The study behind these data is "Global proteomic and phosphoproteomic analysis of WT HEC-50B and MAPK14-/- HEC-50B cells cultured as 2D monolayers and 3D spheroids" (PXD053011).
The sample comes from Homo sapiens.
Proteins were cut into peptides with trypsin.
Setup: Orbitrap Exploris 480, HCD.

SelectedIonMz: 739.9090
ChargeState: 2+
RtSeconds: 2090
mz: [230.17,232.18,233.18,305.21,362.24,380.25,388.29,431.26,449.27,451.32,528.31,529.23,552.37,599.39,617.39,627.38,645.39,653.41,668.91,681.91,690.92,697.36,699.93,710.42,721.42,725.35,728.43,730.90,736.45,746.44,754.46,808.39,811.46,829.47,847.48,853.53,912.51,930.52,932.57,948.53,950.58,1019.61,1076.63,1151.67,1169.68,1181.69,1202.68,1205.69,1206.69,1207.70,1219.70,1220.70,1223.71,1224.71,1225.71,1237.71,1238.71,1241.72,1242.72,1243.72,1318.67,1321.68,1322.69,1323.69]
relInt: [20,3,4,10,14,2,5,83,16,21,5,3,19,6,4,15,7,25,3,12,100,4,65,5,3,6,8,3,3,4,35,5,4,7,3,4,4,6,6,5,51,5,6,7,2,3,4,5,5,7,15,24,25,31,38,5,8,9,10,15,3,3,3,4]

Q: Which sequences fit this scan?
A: (+304.21)-GS(+79.97)PVTTTK(+304.21) (confidence 0.99)

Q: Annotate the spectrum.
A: 305.21 [tag ion], 362.24 [b1], 431.26 [b2-H3PO4], 451.32 [y1], 528.31 [b3-H3PO4], 529.23 [b2], 552.37 [y2], 627.38 [b4-H3PO4], 653.41 [y3], 690.92 [precursor-H3PO4²⁺], 697.36 [a4], 725.35 [b4], 728.43 [b5-H3PO4], 730.90 [precursor-H2O²⁺], 736.45 [y4-H2O], 754.46 [y4], 808.39 [b5-H2O], 829.47 [b6-H3PO4], 853.53 [y5], 930.52 [b7-H3PO4], 932.57 [y6-H2O], 950.58 [y6], 1019.61 [y7-H3PO4]

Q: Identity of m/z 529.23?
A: The ion at m/z 529.23 is b2, corresponding to the first 2 residues (GS), charge 1+.

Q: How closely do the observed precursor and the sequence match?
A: The theoretical m/z is 739.9092, which gives an error of -0.3 ppm.

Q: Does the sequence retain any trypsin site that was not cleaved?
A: Zero.

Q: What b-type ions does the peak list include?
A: b1, b2 and b4.